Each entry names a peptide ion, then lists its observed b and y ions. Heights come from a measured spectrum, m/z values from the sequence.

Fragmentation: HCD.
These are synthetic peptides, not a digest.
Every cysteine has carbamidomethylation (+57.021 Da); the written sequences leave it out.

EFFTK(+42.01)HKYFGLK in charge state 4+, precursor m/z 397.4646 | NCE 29
147.113; 43 y1+
159.113; 1 y3++
260.197; 10 y2+
298.173; 1 y7+++
314.179; 3 y5++
317.218; 24 y3+
354.875; 8 y8+++
378.226; 9 y6++
388.557; 61 y9+++
437.580; 64 y10+++
446.756; 54 y7++
464.287; 29 y4+
486.603; 1 y11+++
531.808; 60 y8++
582.332; 100 y9++
627.350; 34 y5+
655.866; 14 y10++
755.445; 20 y6+
892.504; 19 y7+

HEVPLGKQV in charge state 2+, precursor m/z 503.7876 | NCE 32
118.086; 19 y1+
246.145; 23 y2+
267.109; 100 b2+
366.177; 94 b3+
374.240; 8 y3+
381.219; 3 b7++
431.261; 15 y4+
445.248; 37 b8++
463.230; 5 b4+
544.345; 4 y5+
576.314; 25 b5+
633.336; 36 b6+
641.398; 49 y6+
740.466; 21 y7+
761.430; 34 b7+
869.509; 5 y8+

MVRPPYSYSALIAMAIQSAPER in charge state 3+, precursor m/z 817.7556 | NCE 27
175.119; 40 y1+
401.214; 90 y3+
472.251; 30 y4+
559.283; 70 y5+
576.779; 40 b10++
633.321; 80 b11++
687.342; 70 y6+
689.863; 40 b12++
725.382; 90 b13++
744.386; 30 b6+
790.902; 60 b14++
800.426; 100 y7+
871.463; 80 y8+
990.508; 40 b18++
1002.504; 60 y9+
1073.541; 70 y10+
1152.551; 50 b10+
1186.625; 60 y11+
1265.635; 60 b11+
1378.719; 30 b12+

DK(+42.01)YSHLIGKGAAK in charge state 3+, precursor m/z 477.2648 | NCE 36
147.113; 49 y1+
218.150; 27 y2+
266.166; 3 y6++
286.140; 47 b2+
289.187; 7 y3+
322.708; 3 y7++
337.151; 12 b5++
346.208; 45 y4+
447.780; 53 y9++
449.203; 9 b3+
474.303; 12 y5+
491.296; 38 y10++
531.325; 100 y6+
536.235; 3 b4+
572.827; 37 y11++
644.409; 96 y7+
673.294; 18 b5+
757.493; 60 y8+
786.378; 11 b6+
894.552; 4 y9+
981.584; 3 y10+

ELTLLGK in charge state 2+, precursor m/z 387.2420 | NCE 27
147.113; 14 y1+
204.134; 100 y2+
215.655; 1 y4++
243.134; 6 b2+
266.179; 8 y5++
317.218; 100 y3+
322.721; 1 y6++
344.182; 1 b3+
430.302; 36 y4+
531.350; 68 y5+
644.434; 4 y6+

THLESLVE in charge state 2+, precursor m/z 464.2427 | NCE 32
148.060; 100 y1+
239.114; 40 b2+
247.129; 22 y2+
284.640; 1 b5++
352.198; 30 b3+
481.241; 27 b4+
568.273; 46 b5+
681.357; 44 b6+
780.425; 7 b7+

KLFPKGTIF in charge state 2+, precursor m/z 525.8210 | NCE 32
166.086; 51 y1+
242.186; 16 b2+
279.170; 10 y2+
283.171; 3 y5++
386.739; 4 b7++
389.255; 31 b3+
443.281; 6 b8++
486.307; 3 b4+
565.334; 16 y5+
614.402; 9 b5+
662.387; 100 y6+
671.424; 4 b6+
772.472; 24 b7+
809.456; 87 y7+
885.556; 16 b8+
922.540; 24 y8+

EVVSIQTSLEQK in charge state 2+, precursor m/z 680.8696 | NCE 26
147.113; 7 y1+
229.118; 74 b2+
275.171; 12 y2+
328.187; 23 b3+
404.214; 13 y3+
415.219; 13 b4+
417.222; 4 y7++
473.764; 9 y8++
517.298; 10 y4+
528.303; 3 b5+
566.814; 24 y10++
604.330; 26 y5+
656.361; 3 b6+
705.378; 55 y6+
757.409; 2 b7+
833.436; 95 y7+
946.520; 34 y8+
1033.552; 100 y9+
1132.621; 47 y10+

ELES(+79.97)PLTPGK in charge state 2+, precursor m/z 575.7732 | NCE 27
147.113; 25 y1+
204.134; 8 y2+
243.134; 14 b2+
301.187; 100 y3+
402.235; 29 y4+
612.372; 11 y6+
779.370; 6 y7+
908.412; 10 y8+

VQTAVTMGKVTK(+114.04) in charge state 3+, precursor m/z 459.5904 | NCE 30
228.134; 100 b2+
261.156; 35 y1+
295.187; 5 y4++
329.182; 18 b3+
362.203; 37 y2+
389.218; 6 y6++
400.219; 21 b4+
439.742; 9 y7++
461.272; 18 y3+
489.276; 9 y8++
499.287; 13 b5+
575.318; 3 y10++
589.367; 69 y4+
600.335; 10 b6+
646.388; 84 y5+
777.429; 57 y6+
878.476; 89 y7+
977.545; 19 y8+
1048.582; 7 y9+

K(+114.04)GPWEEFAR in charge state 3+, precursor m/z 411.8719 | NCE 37
175.119; 100 y1+
246.156; 36 y2+
300.167; 21 b2+
393.224; 58 y3+
397.219; 6 b3+
522.267; 58 y4+
583.299; 10 b4+
651.310; 40 y5+
712.341; 5 b5+
837.389; 15 y6+

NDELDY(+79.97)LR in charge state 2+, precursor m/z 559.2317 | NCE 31
175.119; 13 y1+
230.077; 47 b2+
288.203; 12 y2+
323.633; 2 y4++
359.120; 33 b3+
380.175; 5 y5++
531.233; 32 y3+
646.260; 100 y4+
759.344; 88 y5+
888.386; 27 y6+
1003.413; 12 y7+

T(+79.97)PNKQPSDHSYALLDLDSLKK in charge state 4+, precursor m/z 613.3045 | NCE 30
147.113; 22 y1+
238.166; 7 y4++
275.208; 14 y2+
295.679; 7 y5++
352.221; 32 y6++
388.292; 5 y3+
409.735; 20 y7++
466.277; 17 y8++
475.324; 28 y4+
501.612; 4 y13+++
522.819; 5 y9++
590.351; 72 y5+
601.316; 6 y16+++
683.385; 9 y12++
686.700; 6 y18+++
703.435; 39 y6+
703.790; 33 b12++
757.066; 15 y20+++
760.332; 24 b13++
816.875; 14 b14++
818.462; 100 y7+
874.388; 6 b15++
901.470; 13 y16++
931.546; 28 y8+

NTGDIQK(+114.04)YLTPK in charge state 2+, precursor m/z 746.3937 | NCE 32
147.113; 11 y1+
216.098; 31 b2+
244.166; 100 y2+
273.119; 4 b3+
345.213; 56 y3+
388.146; 32 b4+
458.297; 9 y4+
501.230; 8 b5+
621.361; 28 y5+
629.289; 5 b6+
638.848; 10 y10++
689.372; 17 y11++
863.499; 33 y6+
871.427; 5 b7+
991.557; 39 y7+
1104.641; 25 y8+
1219.668; 11 y9+
1248.622; 11 b10+
1276.690; 43 y10+